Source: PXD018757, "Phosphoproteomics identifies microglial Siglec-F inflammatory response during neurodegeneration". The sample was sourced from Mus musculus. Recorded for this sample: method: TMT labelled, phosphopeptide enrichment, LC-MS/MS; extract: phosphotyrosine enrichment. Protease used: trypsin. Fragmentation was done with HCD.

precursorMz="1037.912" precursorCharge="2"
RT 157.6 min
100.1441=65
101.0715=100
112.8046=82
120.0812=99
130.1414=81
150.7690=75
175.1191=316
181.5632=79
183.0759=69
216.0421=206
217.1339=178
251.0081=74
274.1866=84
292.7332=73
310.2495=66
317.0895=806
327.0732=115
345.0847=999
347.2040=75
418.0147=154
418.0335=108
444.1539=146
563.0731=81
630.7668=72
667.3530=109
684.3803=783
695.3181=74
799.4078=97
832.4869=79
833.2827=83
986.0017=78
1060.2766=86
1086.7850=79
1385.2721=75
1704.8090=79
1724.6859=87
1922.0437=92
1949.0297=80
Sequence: TY(+79.97)VDPFTY(+79.97)EDPNQAVR
Reliability: 0.65
Alternatives: TY(+79.97)VDPFT(+79.97)YEDPNQAVR - 0.25
Too few site-determining ions to place the modification firmly.
Protein: Ephrin type-A receptor 4 (Epha4, Q03137)
Organism: Mus musculus
Neutral mass: 2073.809 Da
Interpreted peaks for the leading candidate: {"imm(Q)": 101.0715, "imm(F)": 120.0812, "y_1": 175.1191, "imm(Y(ph))": 216.0421, "y_2": 274.1866, "a_2": 317.0895, "b_2-H2O": 327.0732, "b_2": 345.0847, "b_3": 444.1539, "y_6-NH3": 667.3530, "y_6": 684.3803, "y_7": 799.4078}